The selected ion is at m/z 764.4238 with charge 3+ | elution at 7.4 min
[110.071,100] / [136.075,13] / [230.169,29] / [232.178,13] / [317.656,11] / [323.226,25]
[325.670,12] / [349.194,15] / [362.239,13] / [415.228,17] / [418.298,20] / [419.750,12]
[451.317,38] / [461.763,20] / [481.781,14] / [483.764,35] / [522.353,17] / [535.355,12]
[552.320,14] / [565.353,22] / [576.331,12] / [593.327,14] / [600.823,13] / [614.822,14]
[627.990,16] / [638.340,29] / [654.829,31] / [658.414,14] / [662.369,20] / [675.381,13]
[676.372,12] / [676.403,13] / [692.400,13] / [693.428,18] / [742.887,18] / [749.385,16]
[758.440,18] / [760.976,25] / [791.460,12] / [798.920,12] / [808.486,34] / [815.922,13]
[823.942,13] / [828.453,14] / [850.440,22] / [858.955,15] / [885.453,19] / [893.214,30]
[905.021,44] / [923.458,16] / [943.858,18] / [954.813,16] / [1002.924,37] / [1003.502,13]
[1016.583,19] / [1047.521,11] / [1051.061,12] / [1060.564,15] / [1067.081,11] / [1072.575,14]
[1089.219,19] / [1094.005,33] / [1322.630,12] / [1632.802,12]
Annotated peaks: y1 at 451.32, y2 at 522.35, y5 at 808.49, y9++ at 638.34, b1 at 362.24, b3 at 676.37, b6 at 1016.58, b13++ at 885.45, y5-NH3 at 791.46, imm H at 110.07
Best match: (tmtpro)-GWQLNLQMAHSAQAK(tmtpro)
ID confidence: tentative, 45%
Next best: another sequence or form (tentative, 55%)
Precursor neutral mass: 2290.250 Da

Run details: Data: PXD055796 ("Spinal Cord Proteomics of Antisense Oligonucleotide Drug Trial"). Species: Homo sapiens. Proteins were subjected to digestion with trypsin. Measured on Orbitrap Astral (HCD).